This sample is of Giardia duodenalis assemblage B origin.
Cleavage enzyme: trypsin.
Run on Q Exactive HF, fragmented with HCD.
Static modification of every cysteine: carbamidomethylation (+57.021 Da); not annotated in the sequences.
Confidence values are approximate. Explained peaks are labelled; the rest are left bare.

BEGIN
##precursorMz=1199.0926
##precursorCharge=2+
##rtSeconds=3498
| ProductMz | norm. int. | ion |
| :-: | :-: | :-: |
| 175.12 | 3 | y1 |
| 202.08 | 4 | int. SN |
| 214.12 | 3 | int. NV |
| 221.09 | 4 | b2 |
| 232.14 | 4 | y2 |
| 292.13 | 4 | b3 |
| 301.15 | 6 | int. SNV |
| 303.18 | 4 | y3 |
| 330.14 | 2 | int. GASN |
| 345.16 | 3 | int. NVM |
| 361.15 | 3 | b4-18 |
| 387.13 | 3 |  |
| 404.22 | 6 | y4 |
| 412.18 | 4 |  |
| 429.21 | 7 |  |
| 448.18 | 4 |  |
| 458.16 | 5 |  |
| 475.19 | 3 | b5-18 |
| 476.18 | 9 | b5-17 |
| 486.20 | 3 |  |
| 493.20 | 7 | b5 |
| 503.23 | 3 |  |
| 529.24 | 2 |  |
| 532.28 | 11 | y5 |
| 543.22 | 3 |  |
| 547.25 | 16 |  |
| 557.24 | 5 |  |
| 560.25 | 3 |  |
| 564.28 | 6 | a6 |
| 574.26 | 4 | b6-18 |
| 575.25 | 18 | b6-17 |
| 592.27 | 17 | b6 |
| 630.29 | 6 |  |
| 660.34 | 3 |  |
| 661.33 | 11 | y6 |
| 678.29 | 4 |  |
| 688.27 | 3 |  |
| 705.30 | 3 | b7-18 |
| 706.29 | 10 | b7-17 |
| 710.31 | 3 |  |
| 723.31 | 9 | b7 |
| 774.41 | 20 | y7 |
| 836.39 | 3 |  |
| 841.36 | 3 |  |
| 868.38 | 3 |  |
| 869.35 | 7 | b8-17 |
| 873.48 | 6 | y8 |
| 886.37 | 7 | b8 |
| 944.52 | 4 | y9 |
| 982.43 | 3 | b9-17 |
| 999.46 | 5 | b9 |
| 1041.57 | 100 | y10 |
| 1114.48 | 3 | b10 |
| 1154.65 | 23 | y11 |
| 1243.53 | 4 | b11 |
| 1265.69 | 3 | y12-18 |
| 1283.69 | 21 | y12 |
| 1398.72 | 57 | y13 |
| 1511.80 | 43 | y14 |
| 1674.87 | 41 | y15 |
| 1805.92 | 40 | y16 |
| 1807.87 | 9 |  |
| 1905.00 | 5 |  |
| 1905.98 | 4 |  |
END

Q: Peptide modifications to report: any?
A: None.

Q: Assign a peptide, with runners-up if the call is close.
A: YGASNVMYIDELPAVLEQTAGR (very high)